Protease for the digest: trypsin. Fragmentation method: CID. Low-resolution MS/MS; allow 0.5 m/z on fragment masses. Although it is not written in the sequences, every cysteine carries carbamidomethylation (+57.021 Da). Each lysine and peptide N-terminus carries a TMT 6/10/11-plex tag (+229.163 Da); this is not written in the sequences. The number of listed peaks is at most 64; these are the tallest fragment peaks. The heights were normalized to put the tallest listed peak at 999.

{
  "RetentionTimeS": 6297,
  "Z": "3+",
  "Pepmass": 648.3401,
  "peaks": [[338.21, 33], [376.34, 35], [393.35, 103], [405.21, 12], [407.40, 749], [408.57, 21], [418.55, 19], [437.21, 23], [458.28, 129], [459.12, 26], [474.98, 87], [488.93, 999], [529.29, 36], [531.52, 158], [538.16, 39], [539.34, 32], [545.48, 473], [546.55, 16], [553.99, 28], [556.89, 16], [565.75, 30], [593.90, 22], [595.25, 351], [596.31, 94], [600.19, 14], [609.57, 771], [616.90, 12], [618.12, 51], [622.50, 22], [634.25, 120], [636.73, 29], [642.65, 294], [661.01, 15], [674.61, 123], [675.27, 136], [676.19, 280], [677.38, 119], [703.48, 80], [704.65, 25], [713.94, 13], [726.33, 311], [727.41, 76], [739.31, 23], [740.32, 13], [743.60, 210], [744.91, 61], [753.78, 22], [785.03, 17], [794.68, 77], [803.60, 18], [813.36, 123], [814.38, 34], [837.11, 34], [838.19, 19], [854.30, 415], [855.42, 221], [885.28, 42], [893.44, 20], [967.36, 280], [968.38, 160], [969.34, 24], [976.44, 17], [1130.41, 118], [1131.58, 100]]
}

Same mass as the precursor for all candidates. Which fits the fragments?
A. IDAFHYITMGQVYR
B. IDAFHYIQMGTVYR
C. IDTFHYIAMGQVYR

B fits best.

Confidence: 0.99
Peak assignments:
y2	338.21
b5^2+	407.40
y3	437.21
b2	458.28
b2 isotope	459.12
b6^2+	488.93
b3	529.29
y4	538.16
b7^2+	545.48
y9^2+	565.75
y5	595.25
y5 isotope	596.31
b8^2+	609.57
y10^2+	634.25
prec-H2O^3+	642.65
b9^2+	675.27
b4	676.19
b4 isotope	677.38
b10^2+	703.48
y6	726.33
y6 isotope	727.41
y12^2+	743.60
b11-H2O^2+	744.91
b11^2+	753.78
b5	813.36
b5 isotope	814.38
y7	854.30
y7 isotope	855.42
y8	967.36
y8 isotope	968.38
y9	1130.41
y9 isotope	1131.58